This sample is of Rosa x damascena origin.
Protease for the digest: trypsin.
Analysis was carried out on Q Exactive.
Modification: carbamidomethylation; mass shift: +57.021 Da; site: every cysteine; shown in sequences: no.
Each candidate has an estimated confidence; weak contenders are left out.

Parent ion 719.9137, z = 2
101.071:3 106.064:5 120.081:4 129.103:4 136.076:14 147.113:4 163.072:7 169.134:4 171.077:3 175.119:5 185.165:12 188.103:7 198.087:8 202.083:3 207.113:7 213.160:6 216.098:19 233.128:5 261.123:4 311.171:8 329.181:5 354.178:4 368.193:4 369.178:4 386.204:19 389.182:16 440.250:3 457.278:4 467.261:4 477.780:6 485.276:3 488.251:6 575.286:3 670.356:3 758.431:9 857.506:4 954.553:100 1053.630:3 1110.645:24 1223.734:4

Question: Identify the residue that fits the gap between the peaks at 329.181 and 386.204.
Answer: Delta = 57.023; match: glycine (G) (residue mass 57.021).

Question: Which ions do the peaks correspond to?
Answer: 175.119 y1+, 758.431 y7+, 857.506 y8+, 954.553 y9+, 477.780 y9++, 1053.630 y10+, 1110.645 y11+, 1223.734 y12+, 216.098 b2+, 329.181 b3+, 386.204 b4+, 485.276 b5+, 198.087 b2-H2O+, 311.171 b3-H2O+, 368.193 b4-H2O+, 369.178 b4-NH3+, 467.261 b5-H2O+, 188.103 a2+, 457.278 a5+, 185.165 VI-CO internal, 213.160 VI internal

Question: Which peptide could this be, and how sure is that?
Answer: NTIGVPVGGWAVIR - almost certain

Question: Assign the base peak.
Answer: Peak at m/z 954.553, assigned y9+: the last 9 residues (PVGGWAVIR), charge 1+.

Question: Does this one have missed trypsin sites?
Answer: Missed cleavages: none.